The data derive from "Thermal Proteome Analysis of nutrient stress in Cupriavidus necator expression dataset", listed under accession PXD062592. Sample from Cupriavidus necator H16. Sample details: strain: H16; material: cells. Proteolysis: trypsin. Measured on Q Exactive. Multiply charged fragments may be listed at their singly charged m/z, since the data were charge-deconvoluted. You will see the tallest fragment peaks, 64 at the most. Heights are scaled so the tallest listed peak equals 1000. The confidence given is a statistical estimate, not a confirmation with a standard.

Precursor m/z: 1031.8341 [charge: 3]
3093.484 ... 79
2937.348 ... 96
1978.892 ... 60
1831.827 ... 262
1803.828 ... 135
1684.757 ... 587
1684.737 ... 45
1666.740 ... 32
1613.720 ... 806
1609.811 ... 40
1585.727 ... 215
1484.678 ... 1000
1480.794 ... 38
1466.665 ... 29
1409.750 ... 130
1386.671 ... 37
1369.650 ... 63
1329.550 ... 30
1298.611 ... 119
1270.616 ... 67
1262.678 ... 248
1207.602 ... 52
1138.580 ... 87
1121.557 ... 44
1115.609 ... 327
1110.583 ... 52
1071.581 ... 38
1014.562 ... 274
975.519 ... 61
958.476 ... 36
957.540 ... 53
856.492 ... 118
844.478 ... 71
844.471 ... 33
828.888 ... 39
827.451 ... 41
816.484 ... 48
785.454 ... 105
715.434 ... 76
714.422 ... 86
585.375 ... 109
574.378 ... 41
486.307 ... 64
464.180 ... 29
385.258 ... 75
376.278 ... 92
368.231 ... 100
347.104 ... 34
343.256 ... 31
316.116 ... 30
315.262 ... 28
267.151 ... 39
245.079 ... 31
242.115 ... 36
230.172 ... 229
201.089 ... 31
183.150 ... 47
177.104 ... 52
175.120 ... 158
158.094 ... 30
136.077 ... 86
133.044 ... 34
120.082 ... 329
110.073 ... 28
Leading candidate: (tmt)-ITRDEMYC(cam)ADEAFFTGTAAEVTPIR
Est. probability: 99%
Other candidates: none close
Modified residues: a TMT 6/10/11-plex tag on the N-terminus and carbamidomethylation on C8
Elemental formula: C132[13C]4H210N33[15N]O44S2
Calculated mass: 3092.4786 Da
Error: +0.6 ppm
Intensity explained: 89%
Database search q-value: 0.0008
Source protein: Branched-chain-amino-acid aminotransferase (ilvE, Q0KE61)
Location: 241-265
Neutral mass: 3092.480 Da
Order not shown by the fragments: T2-D4, P23-I24
What each peak is:
mz,ion
175.120,y1+
385.258,y3+
486.307,y4+
585.375,y5+
714.422,y6+
785.454,y7+
856.492,y8+
957.540,y9+
1014.562,y10+
1115.609,y11+
1262.678,y12+
1409.750,y13+
1480.794,y14+
343.256,b1+
715.434,b4+
844.471,b5+
975.519,b6+
1138.580,b7+
1298.611,b8+
1369.650,b9+
1484.678,b10+
1613.720,b11+
1684.757,b12+
1831.827,b13+
1978.892,b14+
158.094,y1-NH3+
368.231,y3-NH3+
827.451,b5-NH3+
1121.557,b7-NH3+
1466.665,b10-H2O+
1666.740,b12-H2O+
315.262,a1+
816.484,a5+
1110.583,a7+
1270.616,a8+
1585.727,a11+
1803.828,a13+
3093.484,prec+
201.089,int. EA
245.079,int. DE
316.116,int. ADE
347.104,int. C(cam)AD
120.082,immonium F
133.044,immonium C(cam)
136.077,immonium Y
230.172,whole tag